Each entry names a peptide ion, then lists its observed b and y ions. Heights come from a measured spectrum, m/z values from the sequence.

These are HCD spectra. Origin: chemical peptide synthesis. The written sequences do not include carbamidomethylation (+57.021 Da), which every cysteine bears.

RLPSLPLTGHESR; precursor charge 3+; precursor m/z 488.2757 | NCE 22
'175.119' '200' "y1"
'262.151' '1500' "y2"
'264.630' '1200' "y4 2+"
'270.192' '300' "b2"
'284.184' '300' "b5 2+"
'293.141' '1500' "y5 2+"
'332.711' '6000' "b6 2+"
'343.664' '2900' "y6 2+"
'389.253' '700' "b7 2+"
'391.194' '900' "y3"
'400.206' '100' "y7 2+"
'439.777' '1400' "b8 2+"
'448.733' '9999' "y8 2+"
'454.277' '1600' "b4"
'468.287' '100' "b9 2+"
'505.275' '200' "y9 2+"
'528.253' '1700' "y4"
'536.817' '800' "b10 2+"
'567.361' '9701' "b5"
'585.274' '3701' "y5"
'597.317' '300' "y11 2+"
'601.338' '1700' "b11 2+"
'653.859' '400' "y12 2+"
'686.322' '4499' "y6"
'777.498' '1500' "b7"
'799.406' '1000' "y7"
'896.458' '1000' "y8"
'935.567' '400' "b9"

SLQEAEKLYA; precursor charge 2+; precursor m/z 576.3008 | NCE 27
'201.123' '7099' "b2"
'253.118' '5000' "y2"
'329.182' '2300' "b3"
'347.692' '200' "y6 2+"
'366.202' '200' "y3"
'393.703' '200' "b7 2+"
'458.225' '2199' "b4"
'476.243' '4199' "y8 2+"
'494.297' '2300' "y4"
'529.262' '800' "b5"
'623.340' '1800' "y5"
'658.304' '1999' "b6"
'694.377' '3999' "y6"
'786.399' '2400' "b7"
'823.420' '5200' "y7"
'899.483' '9999' "b8"
'1062.547' '800' "b9"

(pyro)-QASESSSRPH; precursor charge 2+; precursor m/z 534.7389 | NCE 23
'156.077' '1300' "y1"
'183.076' '200' "b2"
'253.130' '5698' "y2"
'270.108' '1500' "b3"
'335.667' '2400' "y6 2+"
'399.151' '2900' "b4"
'400.188' '1800' "y7 2+"
'408.678' '500' "b8 2+"
'409.231' '1300' "y3"
'443.704' '4799' "y8 2+"
'486.183' '2199' "b5"
'496.263' '4399' "y4"
'583.295' '7499' "y5"
'670.327' '9999' "y6"
'799.369' '800' "y7"
'816.348' '6000' "b8"
'913.401' '800' "b9"

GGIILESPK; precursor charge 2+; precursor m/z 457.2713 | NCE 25
'115.050' '200' "b2"
'147.113' '200' "y1"
'228.134' '4399' "b3"
'244.166' '1200' "y2"
'331.198' '1500' "y3"
'341.218' '1600' "b4"
'343.708' '1100' "y6 2+"
'400.250' '600' "y7 2+"
'454.302' '300' "b5"
'460.240' '2500' "y4"
'573.324' '9501' "y5"
'686.408' '9999' "y6"
'799.492' '300' "y7"

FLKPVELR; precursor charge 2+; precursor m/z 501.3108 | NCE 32
'175.119' '400' "y1"
'261.160' '600' "b2"
'288.203' '1500' "y2"
'307.187' '500' "y5 2+"
'371.235' '2600' "y6 2+"
'417.246' '200' "y3"
'427.777' '100' "y7 2+"
'516.314' '300' "y4"
'613.367' '9999' "y5"
'741.462' '1899' "y6"
'854.546' '200' "y7"

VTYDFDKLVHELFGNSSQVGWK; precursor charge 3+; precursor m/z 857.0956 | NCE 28
'147.113' '2307' "y1"
'201.123' '6152' "b2"
'390.214' '4614' "y3"
'479.214' '1538' "b4"
'489.282' '769' "y4"
'609.811' '3845' "b10 2+"
'674.333' '6923' "b11 2+"
'730.875' '3845' "b12 2+"
'744.865' '3076' "y13 2+"
'791.405' '4614' "y7"
'804.409' '2307' "b13 2+"
'905.448' '2307' "y8"
'914.989' '3076' "y16 2+"
'962.469' '9999' "y9"
'972.502' '2307' "y17 2+"
'982.488' '1538' "b8"
'1046.036' '3845' "y18 2+"
'1081.556' '3076' "b9"
'1103.550' '6152' "y19 2+"
'1109.537' '9999' "y10"
'1185.082' '7690' "y20 2+"
'1222.621' '5385' "y11"
'1351.664' '3076' "y12"

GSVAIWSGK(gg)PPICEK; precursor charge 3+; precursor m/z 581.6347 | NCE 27
'145.061' '400' "b2"
'147.113' '200' "y1"
'244.129' '700' "b3"
'276.155' '200' "y2"
'315.166' '1500' "b4"
'323.665' '100' "y5 2+"
'372.191' '3000' "y6 2+"
'428.250' '500' "b5"
'436.186' '600' "y3"
'493.260' '300' "y7 2+"
'521.771' '300' "y8 2+"
'549.270' '100' "y4"
'565.287' '700' "y9 2+"
'614.330' '200' "b6"
'646.323' '1500' "y5"
'658.327' '2700' "y10 2+"
'701.362' '200' "b7"
'714.869' '1100' "y11 2+"
'743.376' '9999' "y6"
'750.387' '1899' "y12 2+"
'799.922' '600' "y13 2+"
'985.514' '200' "y7"
'1000.521' '400' "b9"
'1042.535' '700' "y8"
'1129.567' '1100' "y9"
'1315.646' '200' "y10"

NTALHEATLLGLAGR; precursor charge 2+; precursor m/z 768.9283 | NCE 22
'175.119' '900' "y1"
'216.098' '3200' "b2"
'287.135' '4299' "b3"
'303.178' '2600' "y3"
'400.219' '4199' "b4"
'473.283' '3200' "y5"
'537.278' '4699' "b5"
'569.322' '8398' "y11 2+"
'586.367' '3501' "y6"
'625.864' '5097' "y12 2+"
'661.383' '5400' "y13 2+"
'666.321' '5800' "b6"
'699.451' '1200' "y7"
'711.907' '1000' "y14 2+"
'737.358' '4199' "b7"
'800.499' '3701' "y8"
'871.536' '6201' "y9"
'951.489' '1100' "b9"
'1000.579' '7797' "y10"
'1064.573' '3200' "b10"
'1137.637' '9999' "y11"
'1250.722' '1300' "y12"

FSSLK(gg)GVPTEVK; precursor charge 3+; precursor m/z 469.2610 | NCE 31
'147.113' '600' "y1"
'235.108' '1300' "b2"
'246.181' '1200' "y2"
'287.166' '3300' "y5 2+"
'322.140' '400' "b3"
'375.224' '500' "y3"
'435.224' '100' "b4"
'476.271' '1300' "y4"
'542.822' '200' "y9 2+"
'573.324' '9999' "y5"
'672.393' '100' "y6"
'677.362' '500' "b5"
'729.414' '1100' "y7"
'734.383' '1200' "b6"
'833.452' '400' "b7"
'971.552' '200' "y8"

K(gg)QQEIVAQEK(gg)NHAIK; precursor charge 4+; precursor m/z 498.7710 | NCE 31
'147.113' '1300' "y1"
'250.135' '200' "b3 2+"
'260.197' '1600' "y2"
'314.656' '700' "b4 2+"
'371.204' '1100' "b2"
'412.741' '400' "y6 2+"
'417.898' '200' "y10 3+"
'477.262' '600' "y7 2+"
'541.291' '1600' "y8 2+"
'576.810' '9999' "y9 2+"
'626.344' '8598' "y10 2+"
'628.305' '5400' "b4"
'682.886' '1500' "y11 2+"
'741.389' '2600' "b5"
'747.407' '300' "y12 2+"
'824.474' '600' "y6"
'840.457' '300' "b6"
'953.516' '600' "y7"
'1152.612' '200' "y9"

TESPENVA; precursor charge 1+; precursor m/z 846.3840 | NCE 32
'231.098' '3156' "b2"
'303.166' '1842' "y3"
'318.130' '3552' "b3"
'415.182' '1316' "b4"
'529.262' '9999' "y5"
'544.225' '3288' "b5"
'616.294' '1974' "y6"
'658.268' '2368' "b6"
'757.336' '4343' "b7"

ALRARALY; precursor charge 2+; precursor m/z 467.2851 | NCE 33
'182.081' '9999' "y1"
'185.128' '3000' "b2"
'284.688' '7299' "b5 2+"
'295.165' '1400' "y2"
'320.206' '3601' "b6 2+"
'341.230' '1500' "b3"
'366.202' '500' "y3"
'375.224' '1200' "y6 2+"
'376.748' '3601' "b7 2+"
'431.767' '1100' "y7 2+"
'522.303' '900' "y4"
'593.341' '5898' "y5"

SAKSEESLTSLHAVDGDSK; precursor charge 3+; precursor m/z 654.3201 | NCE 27
'234.145' '9999' "y2"
'287.171' '909' "b3"
'406.193' '1817' "y4"
'414.696' '2727' "y8 2+"
'620.289' '1817' "y6"
'621.820' '909' "y12 2+"
'635.817' '2727' "b12 2+"
'665.336' '909' "y13 2+"
'671.336' '1817' "b13 2+"
'691.326' '3635' "y7"
'720.870' '909' "b14 2+"
'729.857' '1817' "y14 2+"
'778.384' '2727' "b15 2+"
'794.378' '1817' "y15 2+"
'828.385' '2727' "y8"
'837.894' '9091' "y16 2+"
'864.408' '9091' "b17 2+"
'901.942' '1817' "y17 2+"

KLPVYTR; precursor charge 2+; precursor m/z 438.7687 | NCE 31
'175.119' '500' "y1"
'242.186' '600' "b2"
'276.167' '100' "y2"
'318.179' '2900' "y5 2+"
'439.230' '1600' "y3"
'538.298' '900' "y4"
'635.351' '9999' "y5"
'748.435' '1000' "y6"